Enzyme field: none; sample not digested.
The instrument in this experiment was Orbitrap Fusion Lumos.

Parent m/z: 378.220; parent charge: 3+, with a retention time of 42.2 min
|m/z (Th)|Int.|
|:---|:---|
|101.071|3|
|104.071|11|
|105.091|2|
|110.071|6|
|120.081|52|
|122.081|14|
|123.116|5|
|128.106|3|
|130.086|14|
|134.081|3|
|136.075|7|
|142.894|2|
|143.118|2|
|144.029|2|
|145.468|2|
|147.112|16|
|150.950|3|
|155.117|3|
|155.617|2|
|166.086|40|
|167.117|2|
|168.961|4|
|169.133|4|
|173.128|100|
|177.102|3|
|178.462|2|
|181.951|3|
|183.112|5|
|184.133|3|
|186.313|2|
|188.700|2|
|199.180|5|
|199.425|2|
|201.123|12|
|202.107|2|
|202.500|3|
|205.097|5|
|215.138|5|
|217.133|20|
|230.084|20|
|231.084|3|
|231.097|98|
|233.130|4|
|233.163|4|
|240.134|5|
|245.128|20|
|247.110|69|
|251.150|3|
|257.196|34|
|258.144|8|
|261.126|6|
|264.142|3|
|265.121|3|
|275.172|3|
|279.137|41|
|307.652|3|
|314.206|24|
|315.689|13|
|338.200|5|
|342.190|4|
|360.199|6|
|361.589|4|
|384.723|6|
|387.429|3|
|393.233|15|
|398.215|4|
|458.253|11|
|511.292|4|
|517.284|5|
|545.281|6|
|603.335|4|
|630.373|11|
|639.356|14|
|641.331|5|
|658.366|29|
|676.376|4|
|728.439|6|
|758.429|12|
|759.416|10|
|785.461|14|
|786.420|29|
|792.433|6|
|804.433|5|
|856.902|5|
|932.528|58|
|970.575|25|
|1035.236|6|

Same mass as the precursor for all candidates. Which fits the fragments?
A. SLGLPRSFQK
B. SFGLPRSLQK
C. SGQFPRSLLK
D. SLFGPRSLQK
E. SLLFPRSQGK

Answer: D
The counts of b and y ions that match are 5 for A, 4 for B, 1 for C, 8 for D and 4 for E.

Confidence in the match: 0.99
Annotated peaks:
  147.112 y1 +K
  275.172 y2 +Q
  728.439 y6
  785.461 y7 +G
  393.233 y7^2
  932.528 y8 +F
  201.123 b2 +SL
  658.366 b6
  130.086 y1-NH3
  258.144 y2-NH3
  384.723 y7-NH3^2
  183.112 b2-H2O
  173.128 a2
  630.373 a6
  398.215 int(GPRS)
  458.253 int(FGPR)
  101.071 imm. Q
  120.081 imm. F